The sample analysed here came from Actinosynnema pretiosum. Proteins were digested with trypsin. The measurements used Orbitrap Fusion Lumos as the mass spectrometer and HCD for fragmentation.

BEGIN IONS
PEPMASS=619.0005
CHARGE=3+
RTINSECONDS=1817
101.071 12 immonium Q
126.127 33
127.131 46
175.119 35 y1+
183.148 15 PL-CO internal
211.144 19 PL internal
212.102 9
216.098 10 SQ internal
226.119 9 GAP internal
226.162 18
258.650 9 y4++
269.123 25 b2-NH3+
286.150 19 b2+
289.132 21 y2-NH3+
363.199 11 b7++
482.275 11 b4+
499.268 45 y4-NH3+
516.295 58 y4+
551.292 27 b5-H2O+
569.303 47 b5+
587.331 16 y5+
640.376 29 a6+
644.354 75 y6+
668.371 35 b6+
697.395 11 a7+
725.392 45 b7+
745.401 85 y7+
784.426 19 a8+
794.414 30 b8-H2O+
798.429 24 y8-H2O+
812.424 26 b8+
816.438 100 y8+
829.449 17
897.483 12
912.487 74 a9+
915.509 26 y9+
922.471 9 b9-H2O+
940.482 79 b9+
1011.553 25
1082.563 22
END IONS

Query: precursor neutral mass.
1853.980 Da, i.e. (m/z − 1.00728) × 3.

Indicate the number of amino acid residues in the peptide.
Peptide length = 18 residues.

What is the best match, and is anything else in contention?
ERPVSVGSQVATGAPLMR
Confidence in the match: 99%